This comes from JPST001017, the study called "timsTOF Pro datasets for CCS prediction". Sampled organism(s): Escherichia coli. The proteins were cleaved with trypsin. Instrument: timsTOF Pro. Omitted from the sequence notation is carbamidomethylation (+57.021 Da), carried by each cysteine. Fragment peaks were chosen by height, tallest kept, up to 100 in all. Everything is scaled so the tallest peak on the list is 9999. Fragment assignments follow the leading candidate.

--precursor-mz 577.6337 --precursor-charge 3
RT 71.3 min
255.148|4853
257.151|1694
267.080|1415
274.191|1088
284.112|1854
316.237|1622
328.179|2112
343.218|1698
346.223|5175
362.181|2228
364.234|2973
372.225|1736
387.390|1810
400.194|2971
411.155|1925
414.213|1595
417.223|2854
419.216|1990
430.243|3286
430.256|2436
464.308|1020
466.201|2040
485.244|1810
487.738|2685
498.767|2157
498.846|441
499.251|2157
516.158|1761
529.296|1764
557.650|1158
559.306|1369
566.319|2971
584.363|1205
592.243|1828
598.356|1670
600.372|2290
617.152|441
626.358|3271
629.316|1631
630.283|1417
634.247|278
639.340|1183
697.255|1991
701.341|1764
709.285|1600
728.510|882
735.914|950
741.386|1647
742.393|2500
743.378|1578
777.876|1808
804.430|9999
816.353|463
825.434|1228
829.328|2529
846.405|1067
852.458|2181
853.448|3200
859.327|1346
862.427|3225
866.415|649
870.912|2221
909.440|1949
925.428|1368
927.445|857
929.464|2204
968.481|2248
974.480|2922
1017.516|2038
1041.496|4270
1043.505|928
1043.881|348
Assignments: 255.148 (y2-NH3), 346.223 (b3-H2O), 364.234 (b3), 430.243 (y4), 559.306 (y5-H2O), 626.358 (b5), 741.386 (b6), 804.430 (y7), 909.440 (b8-H2O), 927.445 (b8), 1041.496 (b9)
Hits: {"HLIVYDEGNLFSAPR": "strong"}
PTMs: none | Monoisotopic mass: 1729.8788 Da | Precursor error: +0.3 ppm | Share of listed intensity explained: 27% | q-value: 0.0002 | Taxon: Escherichia coli | Precursor neutral mass: 1729.879 Da | Order not shown by the fragments: H1-I3, V4-Y5, E7-G8, L10-F11, S12-R15